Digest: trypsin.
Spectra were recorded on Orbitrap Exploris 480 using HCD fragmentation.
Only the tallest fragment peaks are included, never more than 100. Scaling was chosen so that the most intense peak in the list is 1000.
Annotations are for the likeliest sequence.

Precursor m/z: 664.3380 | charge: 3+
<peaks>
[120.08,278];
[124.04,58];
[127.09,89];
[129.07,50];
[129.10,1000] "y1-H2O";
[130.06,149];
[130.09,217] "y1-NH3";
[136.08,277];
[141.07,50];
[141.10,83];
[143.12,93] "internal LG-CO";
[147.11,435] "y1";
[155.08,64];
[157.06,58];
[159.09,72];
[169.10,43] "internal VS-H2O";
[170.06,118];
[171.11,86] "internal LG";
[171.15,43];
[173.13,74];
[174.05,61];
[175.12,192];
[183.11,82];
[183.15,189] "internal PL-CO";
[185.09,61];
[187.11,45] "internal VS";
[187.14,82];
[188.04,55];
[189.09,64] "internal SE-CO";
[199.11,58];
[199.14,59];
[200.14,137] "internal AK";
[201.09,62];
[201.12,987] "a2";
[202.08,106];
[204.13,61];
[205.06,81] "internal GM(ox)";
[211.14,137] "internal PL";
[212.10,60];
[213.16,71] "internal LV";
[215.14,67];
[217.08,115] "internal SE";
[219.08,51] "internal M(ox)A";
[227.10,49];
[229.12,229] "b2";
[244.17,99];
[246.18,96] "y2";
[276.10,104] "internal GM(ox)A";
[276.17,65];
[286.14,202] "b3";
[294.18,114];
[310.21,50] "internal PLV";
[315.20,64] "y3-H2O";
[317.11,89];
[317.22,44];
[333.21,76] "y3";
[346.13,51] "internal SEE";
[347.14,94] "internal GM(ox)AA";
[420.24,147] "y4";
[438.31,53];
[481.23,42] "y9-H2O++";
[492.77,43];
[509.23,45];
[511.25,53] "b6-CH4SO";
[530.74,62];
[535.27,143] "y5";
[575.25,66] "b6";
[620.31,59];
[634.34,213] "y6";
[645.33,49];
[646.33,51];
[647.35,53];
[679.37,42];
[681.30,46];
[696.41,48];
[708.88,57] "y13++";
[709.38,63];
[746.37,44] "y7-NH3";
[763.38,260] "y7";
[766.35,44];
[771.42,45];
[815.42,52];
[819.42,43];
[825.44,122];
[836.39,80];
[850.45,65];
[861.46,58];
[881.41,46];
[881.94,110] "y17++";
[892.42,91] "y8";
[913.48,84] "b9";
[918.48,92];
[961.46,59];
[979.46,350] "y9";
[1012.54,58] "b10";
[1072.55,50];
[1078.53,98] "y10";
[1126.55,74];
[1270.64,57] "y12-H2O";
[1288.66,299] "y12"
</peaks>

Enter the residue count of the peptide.
19 residues long.

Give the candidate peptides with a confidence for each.
DLGM(ox)AAKPLVSEEVDSSVK
Probability: 0.99
Next best: none found

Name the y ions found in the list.
y1, y2, y3, y4, y5, y6, y7, y8, y9, y10, y12, y13 and y17.

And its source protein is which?
Translation initiation factor IF-2, chloroplastic (At1g17220, Q9SHI1), residues 291 to 309 (not unique: other genes encoding it, 1).

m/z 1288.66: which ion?
Ion y12 is the peak at m/z 1288.66: the last 12 residues (PLVSEEVDSSVK), charge 1+.

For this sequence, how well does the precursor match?
A theoretical m/z of 664.3382 puts the error at -0.4 ppm.